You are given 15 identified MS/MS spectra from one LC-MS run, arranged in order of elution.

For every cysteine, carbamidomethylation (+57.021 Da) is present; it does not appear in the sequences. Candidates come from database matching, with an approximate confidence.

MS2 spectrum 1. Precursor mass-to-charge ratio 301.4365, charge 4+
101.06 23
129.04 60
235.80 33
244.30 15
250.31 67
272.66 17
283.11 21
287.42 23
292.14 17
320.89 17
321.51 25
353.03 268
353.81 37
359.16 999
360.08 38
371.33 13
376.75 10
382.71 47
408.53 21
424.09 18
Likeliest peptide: GALKEPIHIPK
Certainty: 95%
Source protein: Triple functional domain protein (Trio, Q0KL02)
Taxon: Mus musculus
Peak assignments: y(9)+++ (359.16); b(2)+ (129.04); b(5)++ (250.31); a(2)+ (101.06)

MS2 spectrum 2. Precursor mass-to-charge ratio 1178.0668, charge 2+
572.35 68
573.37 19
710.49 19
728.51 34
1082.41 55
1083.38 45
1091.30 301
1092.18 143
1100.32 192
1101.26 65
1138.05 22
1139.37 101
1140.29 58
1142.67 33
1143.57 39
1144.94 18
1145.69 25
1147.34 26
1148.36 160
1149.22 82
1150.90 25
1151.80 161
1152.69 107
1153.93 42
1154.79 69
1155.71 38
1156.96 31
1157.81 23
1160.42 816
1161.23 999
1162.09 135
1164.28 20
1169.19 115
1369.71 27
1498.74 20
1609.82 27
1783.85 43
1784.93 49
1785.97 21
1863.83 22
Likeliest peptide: RGVSGDREENSFSLNSSISSAR
Certainty: 90%
Source protein: Microtubule-associated protein 2 (Map2, P20357)
Taxon: Mus musculus
Peak assignments: y(13)+ (1369.71); y(14)+ (1498.74); y(16)+ (1783.85); b(6)+ (572.35); b(7)+ (728.51); y(15)-H2O+ (1609.82); b(7)-H2O+ (710.49); b(10)-H2O+ (1082.41); b(21)++ or y(21)-H2O++ (1091.30); y(21)++ or b(10)+ (1100.32); p-H2O++ (1169.19); b(6)+ isotope (573.37); y(16)+ isotope (1784.93)

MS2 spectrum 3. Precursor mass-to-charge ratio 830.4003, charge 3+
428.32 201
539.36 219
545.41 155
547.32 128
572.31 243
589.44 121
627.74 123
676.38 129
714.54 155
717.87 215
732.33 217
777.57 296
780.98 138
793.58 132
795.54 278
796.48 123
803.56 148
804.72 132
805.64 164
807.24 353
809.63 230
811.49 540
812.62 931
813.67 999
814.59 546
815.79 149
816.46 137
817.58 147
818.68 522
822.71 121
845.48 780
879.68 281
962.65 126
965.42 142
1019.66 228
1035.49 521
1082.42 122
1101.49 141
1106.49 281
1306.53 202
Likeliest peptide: QAQSSTEIPLQAESGQGTEEEAAK
Certainty: 90%
Source protein: A-kinase anchor protein 12 (Akap12, Q9WTQ5)
Taxon: Mus musculus
Peak assignments: y(5)+ (547.32); y(6)+ (676.38); y(7)+ (777.57); y(9)+ (962.65); y(10)+ (1019.66); y(11)+ (1106.49); y(13)+ (1306.53); y(14)++ (717.87); y(17)++ (879.68); b(7)+ (732.33); b(8)+ (845.48); b(12)++ (627.74); b(21)++ (1101.49); y(8)-H2O+ (816.46)

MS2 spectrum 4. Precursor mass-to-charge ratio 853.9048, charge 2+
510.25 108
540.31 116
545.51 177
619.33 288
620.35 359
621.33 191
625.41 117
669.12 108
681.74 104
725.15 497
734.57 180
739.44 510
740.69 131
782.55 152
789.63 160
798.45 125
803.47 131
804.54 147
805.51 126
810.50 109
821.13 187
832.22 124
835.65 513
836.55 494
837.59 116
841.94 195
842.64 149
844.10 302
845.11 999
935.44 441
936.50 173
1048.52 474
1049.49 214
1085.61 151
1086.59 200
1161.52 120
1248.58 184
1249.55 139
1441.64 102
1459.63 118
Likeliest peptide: EESISILHEEYETK
Certainty: 90%
Source protein: Golgin subfamily A member 4 (Golga4, Q91VW5)
Taxon: Mus musculus
Peak assignments: y(4)+ (540.31); y(5)+ (669.12); y(6)+ (798.45); y(7)+ (935.44); y(8)+ (1048.52); y(9)+ (1161.52); y(10)+ (1248.58); y(11)++ (681.74); y(12)++ (725.15); y(13)++ (789.63); b(12)+ (1459.63); b(12)-H2O+ (1441.64); p-H2O++ (845.11); y(7)+ isotope (936.50); y(8)+ isotope (1049.49); y(10)+ isotope (1249.55)

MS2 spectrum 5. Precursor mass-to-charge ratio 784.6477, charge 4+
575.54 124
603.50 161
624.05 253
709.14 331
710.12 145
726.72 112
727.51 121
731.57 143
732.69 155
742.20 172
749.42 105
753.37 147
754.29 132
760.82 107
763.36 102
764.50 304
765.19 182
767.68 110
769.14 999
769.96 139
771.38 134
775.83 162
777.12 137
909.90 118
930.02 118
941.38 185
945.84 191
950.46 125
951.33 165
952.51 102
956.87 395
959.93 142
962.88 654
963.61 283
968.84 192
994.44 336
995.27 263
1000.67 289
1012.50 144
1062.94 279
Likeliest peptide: HLCTNTWVHSTNIPIDKEEEKPVM[Oxidation]LK
Certainty: 90%
Source protein: Inositol 1,4,5-trisphosphate-gated calcium channel ITPR1 (Itpr1, P11881)
Taxon: Mus musculus
Peak assignments: y(5)+ (603.50); y(6)+ (731.57); y(17)++ (994.44); y(18)++ (1062.94); y(18)+++ (709.14); y(24)+++ (962.88); b(6)+ (727.51); b(8)+ (1012.50); b(9)++ (575.54); b(12)++ (726.72); b(16)++ (945.84)

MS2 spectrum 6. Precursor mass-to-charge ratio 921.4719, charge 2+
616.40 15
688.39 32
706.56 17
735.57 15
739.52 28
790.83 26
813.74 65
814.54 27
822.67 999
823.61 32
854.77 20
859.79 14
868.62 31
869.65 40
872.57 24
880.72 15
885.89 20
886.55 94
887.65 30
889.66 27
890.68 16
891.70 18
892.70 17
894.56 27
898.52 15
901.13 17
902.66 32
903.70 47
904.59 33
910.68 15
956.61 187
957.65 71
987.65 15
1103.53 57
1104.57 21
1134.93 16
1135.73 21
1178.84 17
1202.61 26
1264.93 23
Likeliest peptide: VVPTNEVM[Oxidation]PGGETLNLR
Certainty: 90%
Source protein: Intermembrane lipid transfer protein VPS13A (Vps13a, Q5H8C4)
Taxon: Mus musculus
Peak assignments: y(9)+ (956.61); y(10)+ (1103.53); y(11)+ (1202.61); y(15)++ (822.67); b(7)+ (739.52); b(8)+ (886.55); b(8)-H2O+ (868.62); b(8)+ isotope (887.65); y(9)+ isotope (957.65); y(10)+ isotope (1104.57)

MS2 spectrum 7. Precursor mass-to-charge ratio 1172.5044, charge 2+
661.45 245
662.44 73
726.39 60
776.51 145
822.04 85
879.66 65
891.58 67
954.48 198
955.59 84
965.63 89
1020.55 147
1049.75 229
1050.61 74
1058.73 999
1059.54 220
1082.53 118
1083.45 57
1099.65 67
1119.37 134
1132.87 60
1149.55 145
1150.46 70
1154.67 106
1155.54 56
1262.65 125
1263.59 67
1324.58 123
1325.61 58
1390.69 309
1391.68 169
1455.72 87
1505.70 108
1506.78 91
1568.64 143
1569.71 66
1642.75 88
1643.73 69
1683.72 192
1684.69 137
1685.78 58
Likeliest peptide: LDWGDDHDGALEEDDGGGLVMK
Certainty: 99%
Source protein: DmX-like protein 2 (Dmxl2, Q8BPN8)
Taxon: Mus musculus
Peak assignments: y(7)+ (661.45); y(8)+ (776.51); y(9)+ (891.58); y(10)+ (1020.55); y(11)+ (1149.55); y(12)+ (1262.65); y(14)+ (1390.69); y(15)+ (1505.70); y(16)+ (1642.75); y(16)++ (822.04); y(17)++ (879.66); y(19)++ (965.63); y(20)++ (1058.73); b(8)+ (954.48); b(10)+ (1082.53); b(12)+ (1324.58); b(14)+ (1568.64); b(15)+ (1683.72); b(21)++ (1099.65); y(20)-H2O++ (1049.75); y(7)+ isotope (662.44); b(8)+ isotope (955.59); b(10)+ isotope (1083.45); y(11)+ isotope (1150.46); y(12)+ isotope (1263.59); b(12)+ isotope (1325.61); y(14)+ isotope (1391.68); y(15)+ isotope (1506.78); b(14)+ isotope (1569.71); y(16)+ isotope (1643.73); b(15)+ isotope (1684.69)

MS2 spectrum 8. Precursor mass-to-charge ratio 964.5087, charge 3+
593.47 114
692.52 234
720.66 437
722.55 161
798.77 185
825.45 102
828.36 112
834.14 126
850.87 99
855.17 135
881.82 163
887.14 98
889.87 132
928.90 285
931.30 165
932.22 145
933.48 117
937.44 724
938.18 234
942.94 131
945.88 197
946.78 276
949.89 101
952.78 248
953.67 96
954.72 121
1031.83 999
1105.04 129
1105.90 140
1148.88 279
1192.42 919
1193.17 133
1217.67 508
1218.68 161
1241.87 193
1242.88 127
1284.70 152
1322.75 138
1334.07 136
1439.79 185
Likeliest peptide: QPIAVSSM[Oxidation]PQQIGVPTSSLTQVVHSAGR
Certainty: 90%
Source protein: Serine/threonine-protein kinase WNK1 (Wnk1, P83741)
Taxon: Mus musculus
Peak assignments: y(9)+ (954.72); y(14)+ (1439.79); y(14)++ (720.66); y(16)++ (798.77); y(17)++ (855.17); y(20)++ (1031.83); y(21)++ (1105.04); y(22)++ (1148.88); y(23)++ (1192.42); y(24)+++ (828.36); y(26)++ (1334.07); y(9)-NH3+ (937.44); y(24)++ or y(12)+ (1241.87)

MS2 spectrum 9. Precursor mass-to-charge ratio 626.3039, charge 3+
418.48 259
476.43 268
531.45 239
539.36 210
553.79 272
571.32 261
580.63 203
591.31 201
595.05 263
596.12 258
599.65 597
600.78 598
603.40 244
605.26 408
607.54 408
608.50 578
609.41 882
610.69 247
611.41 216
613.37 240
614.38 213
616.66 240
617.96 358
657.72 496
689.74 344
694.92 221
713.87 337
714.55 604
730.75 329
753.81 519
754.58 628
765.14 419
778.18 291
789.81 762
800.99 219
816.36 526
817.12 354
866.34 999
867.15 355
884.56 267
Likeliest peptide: DALAEATVQAAEM[Oxidation]AADGVK
Certainty: 90%
Source protein: Intermembrane lipid transfer protein VPS13A (Vps13a, Q5H8C4)
Taxon: Mus musculus
Peak assignments: y(11)++ (553.79); y(12)++ (603.40); y(14)++ (689.74); y(15)++ (753.81); y(16)++ (789.81); b(6)+ (571.32); b(14)++ (694.92); b(15)++ (730.75); b(17)++ (816.36); b(18)++ (866.34)

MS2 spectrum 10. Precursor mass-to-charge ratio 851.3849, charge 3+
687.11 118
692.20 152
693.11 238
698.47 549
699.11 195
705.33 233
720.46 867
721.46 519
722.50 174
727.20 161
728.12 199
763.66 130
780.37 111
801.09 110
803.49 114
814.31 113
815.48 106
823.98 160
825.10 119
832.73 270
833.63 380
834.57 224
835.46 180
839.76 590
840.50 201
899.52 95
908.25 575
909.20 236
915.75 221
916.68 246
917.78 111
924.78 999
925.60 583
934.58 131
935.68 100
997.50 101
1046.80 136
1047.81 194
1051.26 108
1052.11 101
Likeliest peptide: [Gln->pyro-Glu]-QFDSPM[Oxidation]PSPFHGGSFTLPLDTM[Oxidation]K
Certainty: 90%
Source protein: Microtubule-associated protein 2 (Map2, P20357)
Taxon: Mus musculus
Peak assignments: y(6)+ (720.46); y(7)+ (833.63); y(8)+ (934.58); y(15)++ (832.73); y(17)++ (924.78); y(19)++ (1046.80); y(19)+++ (698.47); b(6)+ (705.33); b(13)++ (693.11); y(6)+ isotope (721.46); y(7)+ isotope (834.57); y(8)+ isotope (935.68)

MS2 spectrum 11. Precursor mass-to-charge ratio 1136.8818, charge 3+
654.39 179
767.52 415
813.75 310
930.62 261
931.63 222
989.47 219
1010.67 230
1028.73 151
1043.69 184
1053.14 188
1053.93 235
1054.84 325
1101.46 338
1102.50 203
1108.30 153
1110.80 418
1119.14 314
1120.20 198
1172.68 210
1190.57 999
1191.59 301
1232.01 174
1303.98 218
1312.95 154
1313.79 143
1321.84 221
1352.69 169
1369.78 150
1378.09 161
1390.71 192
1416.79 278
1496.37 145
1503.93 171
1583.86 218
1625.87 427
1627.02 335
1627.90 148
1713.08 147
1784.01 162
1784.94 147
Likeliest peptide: NKPFLNTQNM[Oxidation]YELSSPIDQELYLFDTSGK
Certainty: 90%
Source protein: Teneurin-4 (Tenm4, Q3UHK6)
Taxon: Mus musculus
Peak assignments: y(6)+ (654.39); y(7)+ (767.52); y(8)+ (930.62); y(9)+ (1043.69); y(10)+ (1172.68); y(14)+ (1625.87); y(14)++ (813.75); y(15)+ (1713.08); y(27)++ (1583.86); b(15)+ (1784.01); b(18)++ (1054.84); b(19)++ (1119.14); b(22)++ (1321.84); b(23)++ (1378.09); b(22)-H2O++ (1312.95); y(14)+ isotope (1627.02); b(15)+ isotope (1784.94)

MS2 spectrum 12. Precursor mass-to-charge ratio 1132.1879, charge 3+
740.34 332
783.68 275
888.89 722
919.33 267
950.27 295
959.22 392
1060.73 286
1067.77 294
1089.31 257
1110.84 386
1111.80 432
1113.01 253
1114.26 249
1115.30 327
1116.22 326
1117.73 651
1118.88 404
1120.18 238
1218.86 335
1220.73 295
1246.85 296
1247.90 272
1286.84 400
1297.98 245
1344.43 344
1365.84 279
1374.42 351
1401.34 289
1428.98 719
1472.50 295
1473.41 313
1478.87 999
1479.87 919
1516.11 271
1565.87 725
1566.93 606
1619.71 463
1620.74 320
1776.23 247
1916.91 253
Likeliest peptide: YSNSSGGSYDEDKNDPISPYTGWLLSITEAK
Certainty: 90%
Source protein: Protein furry homolog (Fry, E9Q8I9)
Taxon: Mus musculus
Peak assignments: y(9)+ (1060.73); y(10)+ (1117.73); y(11)+ (1218.86); y(13)+ (1478.87); y(14)+ (1565.87); y(14)++ (783.68); y(16)+ (1776.23); y(16)++ (888.89); y(22)++ (1246.85); y(26)++ (1428.98); y(27)++ (1472.50); b(8)+ (740.34); b(15)+ (1619.71); b(18)+ (1916.91); b(18)++ (959.22); b(20)++ (1089.31); b(25)++ (1374.42); b(18)-H2O++ or b(18)-NH3++ (950.27); y(28)++ or b(28)-H2O++ (1516.11); y(10)+ isotope (1118.88); y(13)+ isotope (1479.87); y(14)+ isotope (1566.93); b(15)+ isotope (1620.74)

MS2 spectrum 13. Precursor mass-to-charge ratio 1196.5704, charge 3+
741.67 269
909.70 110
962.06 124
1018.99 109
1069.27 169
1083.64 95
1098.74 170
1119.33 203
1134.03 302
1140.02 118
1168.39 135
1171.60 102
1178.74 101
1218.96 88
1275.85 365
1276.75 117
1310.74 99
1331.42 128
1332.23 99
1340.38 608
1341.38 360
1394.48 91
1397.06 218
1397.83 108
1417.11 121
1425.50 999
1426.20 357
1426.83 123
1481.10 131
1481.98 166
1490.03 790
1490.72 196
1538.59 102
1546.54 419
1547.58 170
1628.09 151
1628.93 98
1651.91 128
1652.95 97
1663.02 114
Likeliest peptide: VAYYIEGIENTVVTLSEGHSSQIYNVEMDQAK
Certainty: 90%
Source protein: Intermembrane lipid transfer protein VPS13A (Vps13a, Q5H8C4)
Taxon: Mus musculus
Peak assignments: y(17)++ (962.06); y(19)++ (1069.27); y(21)++ (1168.39); y(22)++ (1218.96); y(23)++ (1275.85); y(24)++ (1340.38); y(25)++ (1397.06); y(27)++ (1490.03); y(28)++ (1546.54); y(29)++ (1628.09); y(30)+++ (1140.02); y(12)+ or y(26)++ (1425.50)

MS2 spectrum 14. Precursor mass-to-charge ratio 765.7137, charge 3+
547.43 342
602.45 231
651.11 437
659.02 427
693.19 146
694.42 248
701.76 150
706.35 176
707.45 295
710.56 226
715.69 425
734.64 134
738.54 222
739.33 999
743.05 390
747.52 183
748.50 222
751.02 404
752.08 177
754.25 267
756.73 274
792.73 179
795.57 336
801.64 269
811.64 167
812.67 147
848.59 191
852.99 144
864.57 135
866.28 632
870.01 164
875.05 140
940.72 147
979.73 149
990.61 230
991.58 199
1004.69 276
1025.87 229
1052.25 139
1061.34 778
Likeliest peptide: AEAM[Oxidation]SGHIDQFLIATFMQLR
Certainty: 90%
Source protein: Cytoskeleton-associated protein 5 (Ckap5, A2AGT5)
Taxon: Mus musculus
Peak assignments: y(4)+ (547.43); y(5)+ (694.42); y(6)+ (795.57); y(8)+ (979.73); b(11)++ (602.45); b(12)++ (659.02); b(13)++ (715.69); b(14)++ (751.02); b(15)++ (801.64); b(16)++ (875.05); b(17)++ (940.72); b(18)++ (1004.69); b(19)++ (1061.34); y(7)-H2O+ (848.59); b(19)-H2O++ (1052.25); y(7)+ or b(16)-H2O++ (866.28)

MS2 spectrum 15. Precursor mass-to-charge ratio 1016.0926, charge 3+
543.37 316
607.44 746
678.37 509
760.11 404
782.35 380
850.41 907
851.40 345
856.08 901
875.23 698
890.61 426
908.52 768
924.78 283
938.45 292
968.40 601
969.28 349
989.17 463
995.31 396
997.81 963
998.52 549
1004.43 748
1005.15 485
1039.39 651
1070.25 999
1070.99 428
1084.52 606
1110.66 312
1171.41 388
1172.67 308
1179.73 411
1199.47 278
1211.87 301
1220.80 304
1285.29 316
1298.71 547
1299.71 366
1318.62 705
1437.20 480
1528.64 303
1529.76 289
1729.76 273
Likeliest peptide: YDQATDTIMCVTESIFSSM[Oxidation]GDAGEM[Oxidation]VR
Certainty: 99%
Source protein: Talin-2 (Tln2, Q71LX4)
Taxon: Mus musculus
Peak assignments: y(5)+ (607.44); y(6)+ (678.37); y(8)+ (850.41); y(10)+ (1084.52); y(11)+ (1171.41); y(12)+ (1318.62); y(14)++ (760.11); y(16)++ (875.23); y(17)++ (924.78); y(18)++ (1004.43); y(19)++ (1070.25); y(23)++ (1285.29); b(8)+ (908.52); b(9)+ (1039.39); b(10)+ (1199.47); b(11)+ (1298.71); b(13)+ (1528.64); b(16)++ (938.45); b(22)++ (1220.80); b(15)-H2O++ (856.08); b(22)-H2O++ (1211.87); y(8)+ isotope (851.40); b(11)+ isotope (1299.71); b(13)+ isotope (1529.76)

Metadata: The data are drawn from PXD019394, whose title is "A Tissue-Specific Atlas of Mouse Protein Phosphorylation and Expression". This sample is of Mus musculus origin. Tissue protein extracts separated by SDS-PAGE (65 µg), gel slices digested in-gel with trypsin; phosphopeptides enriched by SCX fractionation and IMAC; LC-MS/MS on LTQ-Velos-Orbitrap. Sample details: run type: fraction series; material: brain; extract: whole proteome, in-gel tryptic digest; fraction: 2. Digestion enzyme: trypsin. These are CID spectra. Fragment tolerance: 0.5 m/z.